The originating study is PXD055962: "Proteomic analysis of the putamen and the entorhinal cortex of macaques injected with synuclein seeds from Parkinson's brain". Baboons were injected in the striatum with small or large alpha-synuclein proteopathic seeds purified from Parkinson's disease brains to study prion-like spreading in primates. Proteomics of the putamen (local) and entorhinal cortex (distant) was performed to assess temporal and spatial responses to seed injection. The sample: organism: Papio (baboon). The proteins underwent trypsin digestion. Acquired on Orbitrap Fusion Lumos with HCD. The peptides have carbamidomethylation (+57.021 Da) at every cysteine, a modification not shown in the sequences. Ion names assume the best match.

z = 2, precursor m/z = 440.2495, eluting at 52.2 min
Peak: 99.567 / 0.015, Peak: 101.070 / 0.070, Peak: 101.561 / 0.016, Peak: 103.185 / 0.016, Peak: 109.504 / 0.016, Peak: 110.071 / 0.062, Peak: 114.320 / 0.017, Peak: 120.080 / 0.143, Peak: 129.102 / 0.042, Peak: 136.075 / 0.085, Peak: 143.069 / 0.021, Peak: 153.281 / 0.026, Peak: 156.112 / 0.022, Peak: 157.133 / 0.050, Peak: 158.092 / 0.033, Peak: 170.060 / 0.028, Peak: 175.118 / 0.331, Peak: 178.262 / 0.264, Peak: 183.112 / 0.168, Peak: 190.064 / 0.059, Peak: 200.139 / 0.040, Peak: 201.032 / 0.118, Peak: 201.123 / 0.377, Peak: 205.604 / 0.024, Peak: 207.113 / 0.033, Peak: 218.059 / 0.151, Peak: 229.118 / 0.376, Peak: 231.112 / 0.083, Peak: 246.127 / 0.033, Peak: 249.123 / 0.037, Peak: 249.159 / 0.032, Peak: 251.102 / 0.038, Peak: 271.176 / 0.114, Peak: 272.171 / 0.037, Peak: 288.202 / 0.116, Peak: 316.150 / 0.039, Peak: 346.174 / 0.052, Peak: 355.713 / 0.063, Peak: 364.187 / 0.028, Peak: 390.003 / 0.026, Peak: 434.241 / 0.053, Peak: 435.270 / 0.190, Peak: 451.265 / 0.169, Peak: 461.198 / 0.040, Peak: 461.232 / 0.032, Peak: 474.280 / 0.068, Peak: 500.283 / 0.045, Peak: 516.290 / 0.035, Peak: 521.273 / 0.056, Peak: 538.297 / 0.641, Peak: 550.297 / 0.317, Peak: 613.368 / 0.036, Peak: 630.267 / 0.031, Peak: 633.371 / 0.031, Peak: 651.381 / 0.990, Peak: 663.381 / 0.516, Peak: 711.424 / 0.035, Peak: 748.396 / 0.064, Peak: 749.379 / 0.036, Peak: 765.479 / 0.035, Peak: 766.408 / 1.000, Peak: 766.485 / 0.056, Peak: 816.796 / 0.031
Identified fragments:
136.075: immonium Y
158.092: y1-NH3
175.118: y1
201.123: a2
229.118: b2
251.102: int. SY
271.176: y2-NH3
288.202: y2
316.150: int. DLS
346.174: int. LSY-H2O
364.187: int. LSY
434.241: y3-NH3
451.265: y3
521.273: y4-NH3
538.297: y4
633.371: y5-H2O
651.381: y5
748.396: y6-H2O
749.379: y6-NH3
766.408: y6
Peptide call: IDLSYLR (confidence 99%)
Modified residues: none
Molecular formula: C40H66N10O12
Calculated monoisotopic mass: 878.4862 Da
Explained intensity: 59%
Bond coverage: 6 of 6
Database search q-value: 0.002
From protein: Deaminated glutathione amidase (NIT1, A0A096N0T0)
Protein positions: 405-411
Observed mass: 878.484 Da